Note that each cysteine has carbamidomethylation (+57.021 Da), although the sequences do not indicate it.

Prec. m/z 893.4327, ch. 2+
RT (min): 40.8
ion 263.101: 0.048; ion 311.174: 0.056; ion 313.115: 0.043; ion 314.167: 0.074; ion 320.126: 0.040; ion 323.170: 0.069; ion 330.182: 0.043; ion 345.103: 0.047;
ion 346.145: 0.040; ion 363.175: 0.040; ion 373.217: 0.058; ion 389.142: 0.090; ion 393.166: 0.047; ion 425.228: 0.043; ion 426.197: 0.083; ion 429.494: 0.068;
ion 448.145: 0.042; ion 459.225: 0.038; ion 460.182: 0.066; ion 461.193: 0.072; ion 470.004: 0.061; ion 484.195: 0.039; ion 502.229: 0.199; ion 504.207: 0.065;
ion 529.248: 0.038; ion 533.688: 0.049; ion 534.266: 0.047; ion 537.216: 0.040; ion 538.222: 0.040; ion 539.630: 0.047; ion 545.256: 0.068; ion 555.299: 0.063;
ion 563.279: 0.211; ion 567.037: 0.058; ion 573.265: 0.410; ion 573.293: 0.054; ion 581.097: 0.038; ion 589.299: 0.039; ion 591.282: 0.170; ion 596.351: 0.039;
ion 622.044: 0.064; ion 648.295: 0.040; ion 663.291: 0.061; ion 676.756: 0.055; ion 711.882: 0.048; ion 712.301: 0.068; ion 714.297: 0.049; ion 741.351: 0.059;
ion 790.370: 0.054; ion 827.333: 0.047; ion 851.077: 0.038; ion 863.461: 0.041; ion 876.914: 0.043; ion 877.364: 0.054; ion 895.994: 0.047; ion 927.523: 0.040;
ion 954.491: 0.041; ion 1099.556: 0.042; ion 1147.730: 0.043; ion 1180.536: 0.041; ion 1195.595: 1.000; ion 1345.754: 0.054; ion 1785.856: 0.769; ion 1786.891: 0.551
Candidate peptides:
  FDGASLPSGSSLTDYIR | 90%
Mods: none | Elemental formula: C78H120N20O28 | Calculated mass: 1784.8581 Da | Mass error: -4.1 ppm | Matched intensity: 29% | Cleavages seen: 4 of 16
Explained peaks: 1195.60 = y11, 573.27 = b6-H2O, 591.28 = b6, 460.18 = b5-H2O, 263.10 = b2, 954.49 = y8, 320.13 = b3, 589.30 = y11-H2O++

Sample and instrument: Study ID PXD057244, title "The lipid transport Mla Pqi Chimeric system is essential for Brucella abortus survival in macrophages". The sample was taken from Brucella abortus. Sample details: material: cell lysate; extract: Strep-tag affinity pull-down of MpcA (MagStrep XT beads). Protease for the digest: trypsin. Run on timsTOF Pro.